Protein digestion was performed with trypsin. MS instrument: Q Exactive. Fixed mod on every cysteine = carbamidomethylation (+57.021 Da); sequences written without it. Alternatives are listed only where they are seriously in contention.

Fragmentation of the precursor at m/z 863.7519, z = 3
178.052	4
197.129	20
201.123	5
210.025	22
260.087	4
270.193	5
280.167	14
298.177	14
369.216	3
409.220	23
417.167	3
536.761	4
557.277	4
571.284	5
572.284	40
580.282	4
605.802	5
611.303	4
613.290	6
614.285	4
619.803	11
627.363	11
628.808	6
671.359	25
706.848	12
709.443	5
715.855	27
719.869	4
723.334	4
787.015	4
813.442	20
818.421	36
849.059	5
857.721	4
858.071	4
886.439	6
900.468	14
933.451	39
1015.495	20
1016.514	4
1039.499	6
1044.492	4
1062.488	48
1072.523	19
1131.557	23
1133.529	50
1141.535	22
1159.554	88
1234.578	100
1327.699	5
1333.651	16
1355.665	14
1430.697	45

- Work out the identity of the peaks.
  y3 = 409.220, y4 = 572.284, y5 = 671.359, y6 = 818.421, y7 = 933.451, y8 = 1062.488, y9 = 1133.529, y10 = 1234.578, y11 = 1333.651, y12 = 1430.697, y12++ = 715.855, b2 = 270.193, b6 = 627.363, b7 = 813.442, b8 = 900.468, b9 = 1015.495, b10 = 1072.523, b10++ = 536.761, b11 = 1159.554, b11++ = 580.282, b12++ = 628.808, b13 = 1355.665, y8-H2O = 1044.492, y12-H2O++ = 706.848, b11-H2O = 1141.535, b11-H2O++ = 571.284, b12-H2O++ = 619.803, b14-H2O++ = 719.869, a11 = 1131.557, p-NH3+++ = 858.071, int. PV = 197.129, int. VT = 201.123, int. SDG = 260.087, int. PVT-H2O = 280.167, int. PVT = 298.177, int. PVTA = 369.216

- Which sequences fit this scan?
  LRQGATWSDGSPVTAEDFVYSFR - confident